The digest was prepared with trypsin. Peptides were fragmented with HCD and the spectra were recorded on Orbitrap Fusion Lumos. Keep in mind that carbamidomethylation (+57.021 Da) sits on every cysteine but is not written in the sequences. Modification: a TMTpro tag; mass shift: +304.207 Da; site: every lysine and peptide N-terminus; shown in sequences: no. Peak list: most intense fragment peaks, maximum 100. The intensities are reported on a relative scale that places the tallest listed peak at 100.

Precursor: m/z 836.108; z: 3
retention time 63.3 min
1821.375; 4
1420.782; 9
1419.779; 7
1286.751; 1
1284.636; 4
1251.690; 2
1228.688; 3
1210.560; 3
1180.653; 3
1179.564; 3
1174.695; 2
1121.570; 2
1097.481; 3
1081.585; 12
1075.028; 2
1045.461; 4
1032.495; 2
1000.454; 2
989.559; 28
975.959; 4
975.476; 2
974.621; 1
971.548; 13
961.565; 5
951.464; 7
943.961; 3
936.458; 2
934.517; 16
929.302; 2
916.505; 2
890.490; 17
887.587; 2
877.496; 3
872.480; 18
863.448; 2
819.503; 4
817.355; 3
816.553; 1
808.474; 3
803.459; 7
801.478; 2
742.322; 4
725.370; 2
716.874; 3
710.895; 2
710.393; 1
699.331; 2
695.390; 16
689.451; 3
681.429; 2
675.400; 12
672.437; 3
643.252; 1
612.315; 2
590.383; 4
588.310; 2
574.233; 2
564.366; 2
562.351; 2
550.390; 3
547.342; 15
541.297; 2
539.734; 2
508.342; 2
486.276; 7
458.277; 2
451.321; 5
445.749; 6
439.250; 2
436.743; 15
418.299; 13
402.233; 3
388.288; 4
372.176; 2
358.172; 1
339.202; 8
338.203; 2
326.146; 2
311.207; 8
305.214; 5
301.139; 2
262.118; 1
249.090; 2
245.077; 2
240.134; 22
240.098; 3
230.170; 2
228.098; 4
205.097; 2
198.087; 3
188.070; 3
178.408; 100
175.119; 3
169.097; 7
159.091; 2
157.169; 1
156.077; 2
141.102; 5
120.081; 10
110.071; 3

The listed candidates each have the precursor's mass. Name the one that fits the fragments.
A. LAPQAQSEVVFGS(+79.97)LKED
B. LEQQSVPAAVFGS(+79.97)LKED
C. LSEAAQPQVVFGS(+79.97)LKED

B (LEQQSVPAAVFGS(+79.97)LKED).

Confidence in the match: 99%
Ion assignments: Imm-F = 120.08, internal PAA = 240.13, y2-H2O = 245.08, cleaved tag = 305.21, internal VPAA = 339.20, b1 = 418.30, y5-H3PO4++ = 439.25, y7-H3PO4++ = 541.30, b2 = 547.34, b3 = 675.40, y3 = 695.39, y11-H3PO4++ = 710.39, y11-H3PO4++ iso1 = 710.90, b4 = 803.46, y4 = 808.47, b5-H2O = 872.48, y5-H3PO4 = 877.50, b5 = 890.49, y6-H3PO4 = 934.52, a6 = 961.57, b6-H2O = 971.55, y5 = 975.48, b6 = 989.56, y6 = 1032.50, y7-H3PO4 = 1081.59, y7 = 1179.56, y8-H3PO4 = 1180.65, b9 = 1228.69, y9-H3PO4 = 1251.69, y11-H3PO4 = 1419.78, y11-H3PO4 iso1 = 1420.78